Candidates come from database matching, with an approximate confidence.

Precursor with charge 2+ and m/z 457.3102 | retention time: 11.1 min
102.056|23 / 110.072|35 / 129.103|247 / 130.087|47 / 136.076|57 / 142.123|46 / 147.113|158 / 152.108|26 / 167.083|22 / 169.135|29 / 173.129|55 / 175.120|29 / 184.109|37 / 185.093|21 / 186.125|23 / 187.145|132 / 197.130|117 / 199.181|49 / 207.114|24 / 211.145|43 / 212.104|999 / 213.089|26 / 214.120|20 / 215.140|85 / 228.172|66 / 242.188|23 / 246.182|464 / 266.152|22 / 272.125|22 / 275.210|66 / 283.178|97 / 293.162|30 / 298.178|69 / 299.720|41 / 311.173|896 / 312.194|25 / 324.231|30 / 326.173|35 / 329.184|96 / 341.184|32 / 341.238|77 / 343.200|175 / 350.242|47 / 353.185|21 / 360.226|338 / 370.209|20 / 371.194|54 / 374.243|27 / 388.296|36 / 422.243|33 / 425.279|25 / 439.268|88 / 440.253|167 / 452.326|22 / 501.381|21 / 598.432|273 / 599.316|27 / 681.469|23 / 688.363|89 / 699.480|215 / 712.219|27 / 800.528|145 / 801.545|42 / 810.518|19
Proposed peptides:
1. LTTPLIKK, probability 0.99
Molecular formula: C43H80N10O11
Theoretical neutral mass: 912.6008 Da
Precursor error: +5.5 ppm
Bonds covered: 7 of 7
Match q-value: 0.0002
Protein: NADH-quinone oxidoreductase subunit G 2 (DEACI_0614, A0A8S0VWC8)
Position in protein: 279-286
Organism: Acididesulfobacillus acetoxydans
Observed mass: 912.606 Da
Order not fixed by the main ion series: none
Interpreted peaks: 598.432 -> y5 | 129.103 -> y1-H2O | 699.480 -> y6 | 147.113 -> y1 | 800.528 -> y7 | 187.145 -> a2 | 197.130 -> b2-H2O | 215.140 -> b2 | 341.238 -> y6-H2O(2+) | 298.178 -> b3-H2O | 275.210 -> y2 | 350.242 -> y6(2+) | 130.087 -> y1-NH3 | 299.720 -> y5(2+) | 388.296 -> y3 | 324.231 -> internal-PLI | 425.279 -> internal-TPLI | 312.194 -> internal-TPL | 681.469 -> y6-H2O | 452.326 -> internal-PLIK | 501.381 -> y4

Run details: Sample from Acididesulfobacillus acetoxydans. Sample conditions: strain: DSM 29876; material: cells; medium: anoxic basal medium with glycerol and yeast extract; time: mid-exponential phase; treatment: sulfate as electron acceptor (20 mM sulfate). Peptides were generated by digestion with trypsin. Instrument = Orbitrap Exploris 480; fragmentation = HCD.